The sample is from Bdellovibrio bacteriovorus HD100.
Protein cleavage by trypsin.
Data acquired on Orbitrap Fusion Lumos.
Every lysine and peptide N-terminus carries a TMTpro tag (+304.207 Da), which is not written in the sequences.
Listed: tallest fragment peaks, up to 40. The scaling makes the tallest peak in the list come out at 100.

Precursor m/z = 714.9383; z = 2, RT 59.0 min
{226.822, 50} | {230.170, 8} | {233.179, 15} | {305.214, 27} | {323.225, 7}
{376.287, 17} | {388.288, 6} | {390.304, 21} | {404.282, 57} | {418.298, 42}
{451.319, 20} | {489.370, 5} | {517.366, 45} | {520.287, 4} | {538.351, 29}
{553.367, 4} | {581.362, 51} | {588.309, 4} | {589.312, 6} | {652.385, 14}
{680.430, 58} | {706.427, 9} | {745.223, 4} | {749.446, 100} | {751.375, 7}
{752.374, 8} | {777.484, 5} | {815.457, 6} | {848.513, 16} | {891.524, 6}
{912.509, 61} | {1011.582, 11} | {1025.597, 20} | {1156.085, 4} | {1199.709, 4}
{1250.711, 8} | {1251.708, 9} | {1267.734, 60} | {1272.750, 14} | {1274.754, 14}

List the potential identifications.
IYVPNSK - 0.99

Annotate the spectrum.
- 749.45: y(4)
- 680.43: b(3)
- 581.36: b(2)
- 418.30: b(1)
- 538.35: y(2)
- 305.21: tag ion
- 390.30: a(1)
- 451.32: y(1)
- 848.51: y(5)
- 1011.58: y(6)
- 706.43: prec-NH3 2+
- 891.52: b(5)
- 777.48: b(4)
- 553.37: a(2)

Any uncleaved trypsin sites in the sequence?
None were missed.

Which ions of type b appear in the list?
b1, b2, b3, b4 and b5.

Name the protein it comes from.
Uncharacterized protein (Bd3664, Q6MH90), residues 298 to 304.